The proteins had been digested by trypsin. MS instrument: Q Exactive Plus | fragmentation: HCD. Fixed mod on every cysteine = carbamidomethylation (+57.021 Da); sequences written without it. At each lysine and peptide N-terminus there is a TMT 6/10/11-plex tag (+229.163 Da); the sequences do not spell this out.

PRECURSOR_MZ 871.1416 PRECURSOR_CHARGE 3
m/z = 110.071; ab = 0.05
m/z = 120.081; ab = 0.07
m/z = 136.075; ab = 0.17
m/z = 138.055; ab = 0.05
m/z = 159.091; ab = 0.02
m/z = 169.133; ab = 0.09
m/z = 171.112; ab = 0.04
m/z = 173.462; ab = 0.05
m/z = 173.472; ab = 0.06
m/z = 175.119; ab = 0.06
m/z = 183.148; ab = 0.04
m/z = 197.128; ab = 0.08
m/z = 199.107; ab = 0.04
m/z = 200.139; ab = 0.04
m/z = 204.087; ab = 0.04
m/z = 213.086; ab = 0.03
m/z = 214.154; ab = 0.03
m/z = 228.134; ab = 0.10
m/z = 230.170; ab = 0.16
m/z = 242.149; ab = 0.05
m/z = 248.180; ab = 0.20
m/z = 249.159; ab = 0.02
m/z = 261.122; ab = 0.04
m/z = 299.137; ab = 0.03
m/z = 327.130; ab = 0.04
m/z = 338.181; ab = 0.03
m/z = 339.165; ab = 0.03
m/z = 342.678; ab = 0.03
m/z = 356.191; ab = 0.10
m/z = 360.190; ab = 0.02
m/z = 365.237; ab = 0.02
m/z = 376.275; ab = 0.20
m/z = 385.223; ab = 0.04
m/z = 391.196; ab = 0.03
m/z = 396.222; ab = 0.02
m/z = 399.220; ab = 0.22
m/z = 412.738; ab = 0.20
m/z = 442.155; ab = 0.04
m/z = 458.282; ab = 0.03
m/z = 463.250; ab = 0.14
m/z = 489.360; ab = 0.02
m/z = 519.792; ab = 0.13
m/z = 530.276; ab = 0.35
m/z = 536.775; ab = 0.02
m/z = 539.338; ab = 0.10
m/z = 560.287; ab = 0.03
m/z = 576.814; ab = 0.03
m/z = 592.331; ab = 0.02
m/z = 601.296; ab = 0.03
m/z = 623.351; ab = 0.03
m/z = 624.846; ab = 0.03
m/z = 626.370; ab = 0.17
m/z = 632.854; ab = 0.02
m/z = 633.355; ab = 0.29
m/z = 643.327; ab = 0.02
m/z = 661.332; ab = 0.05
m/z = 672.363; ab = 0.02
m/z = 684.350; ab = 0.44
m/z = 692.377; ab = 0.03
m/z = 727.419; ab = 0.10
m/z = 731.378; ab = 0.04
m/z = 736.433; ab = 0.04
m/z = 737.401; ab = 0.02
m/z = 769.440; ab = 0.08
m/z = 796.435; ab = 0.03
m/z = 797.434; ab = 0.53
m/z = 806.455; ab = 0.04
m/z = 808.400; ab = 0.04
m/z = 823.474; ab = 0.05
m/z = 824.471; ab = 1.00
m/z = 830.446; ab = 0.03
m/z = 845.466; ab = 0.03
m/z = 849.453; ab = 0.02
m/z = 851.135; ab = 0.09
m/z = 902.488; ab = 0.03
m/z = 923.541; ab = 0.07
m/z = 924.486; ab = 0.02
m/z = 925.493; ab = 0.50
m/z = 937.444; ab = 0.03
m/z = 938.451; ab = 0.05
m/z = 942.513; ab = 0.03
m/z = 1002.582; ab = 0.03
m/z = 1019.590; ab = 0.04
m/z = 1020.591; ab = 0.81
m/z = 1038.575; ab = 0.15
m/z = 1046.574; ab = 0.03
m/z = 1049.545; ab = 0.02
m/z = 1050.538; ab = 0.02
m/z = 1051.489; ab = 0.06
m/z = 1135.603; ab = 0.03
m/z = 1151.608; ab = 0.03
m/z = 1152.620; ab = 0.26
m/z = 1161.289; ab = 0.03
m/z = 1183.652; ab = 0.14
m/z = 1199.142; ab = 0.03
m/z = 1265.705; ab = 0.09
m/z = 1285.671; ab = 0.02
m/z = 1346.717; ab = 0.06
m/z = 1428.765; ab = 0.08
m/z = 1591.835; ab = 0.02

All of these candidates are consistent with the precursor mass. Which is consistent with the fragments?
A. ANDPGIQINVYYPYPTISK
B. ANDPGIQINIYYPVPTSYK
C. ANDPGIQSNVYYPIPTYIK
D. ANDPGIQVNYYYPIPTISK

Answer B: ANDPGIQINIYYPVPTSYK. Count the b and y ions that match: 7 for A, 20 for B, 6 for C and 6 for D.

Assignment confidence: 0.99
Interpreted peaks:
- imm. Y, 136.075
- int PV-CO, 169.133
- int GI, 171.112
- int PV, 197.128
- int PT, 199.107
- int IN-CO, 200.139
- int DP, 213.086
- int IQ-CO, 214.154
- int IN, 228.134
- cleaved tag, 230.170
- int IQ, 242.149
- int YP, 261.122
- int NDP, 327.130
- int QIN, 356.191
- int YPV, 360.190
- y1, 376.275
- int NIY, 391.196
- int PGIQ, 396.222
- y5 2+, 412.738
- b3, 530.276
- y2, 539.338
- y8 2+, 592.331
- int PGIQIN, 623.351
- y3, 626.370
- b5, 684.350
- y4, 727.419
- a6, 769.440
- b6, 797.434
- y5-H2O, 806.455
- y5, 824.471
- y6, 923.541
- b7, 925.493
- y7-H2O, 1002.582
- y7, 1020.591
- b8, 1038.575
- b9-NH3, 1135.603
- b9, 1152.620
- y8, 1183.652
- b10, 1265.705
- y9, 1346.717
- b11, 1428.765
- b12, 1591.835